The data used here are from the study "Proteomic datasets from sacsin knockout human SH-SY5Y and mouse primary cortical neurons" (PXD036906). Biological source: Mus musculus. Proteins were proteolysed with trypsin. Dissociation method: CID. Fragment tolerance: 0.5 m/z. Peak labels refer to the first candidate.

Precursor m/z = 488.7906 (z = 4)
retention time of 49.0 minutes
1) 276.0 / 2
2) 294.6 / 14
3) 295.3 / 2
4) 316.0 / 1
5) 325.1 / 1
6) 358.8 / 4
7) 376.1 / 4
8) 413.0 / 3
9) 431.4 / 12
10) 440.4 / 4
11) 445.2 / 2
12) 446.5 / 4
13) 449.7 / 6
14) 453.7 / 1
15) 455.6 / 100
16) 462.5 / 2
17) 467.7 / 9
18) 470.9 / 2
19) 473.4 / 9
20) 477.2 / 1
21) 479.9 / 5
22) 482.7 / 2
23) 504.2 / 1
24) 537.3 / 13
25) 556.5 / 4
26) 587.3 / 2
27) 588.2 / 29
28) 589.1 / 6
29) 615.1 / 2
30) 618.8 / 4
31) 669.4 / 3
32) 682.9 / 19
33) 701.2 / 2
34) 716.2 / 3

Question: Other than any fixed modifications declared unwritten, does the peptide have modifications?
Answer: Yes, it has a TMT 6/10/11-plex tag on the N-terminus, a TMT 6/10/11-plex tag on K8 and a TMT 6/10/11-plex tag on K11.

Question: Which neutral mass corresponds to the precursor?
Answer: 1951.133 Da, the result of (m/z minus 1.00728) times 4.

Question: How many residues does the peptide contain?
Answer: The peptide has 11 residues.

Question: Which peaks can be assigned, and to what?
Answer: 376.1 y1 | 588.2 y3 | 294.6 y3 2+ | 473.4 y4 2+ | 537.3 y5 2+ | 618.8 y6 2+ | 669.4 y7 2+ | 615.1 b4 | 716.2 b5 | 682.9 b8 2+ | 431.4 b6-H2O 2+ | 589.1 y3 iso1

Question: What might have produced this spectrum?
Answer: [+229.1629]-QASVTYQK[+229.1629]PDK[+229.1629]
Probability: 0.99

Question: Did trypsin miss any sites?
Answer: Count: 0.

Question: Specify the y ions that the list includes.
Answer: y1, y3, y4, y5, y6 and y7.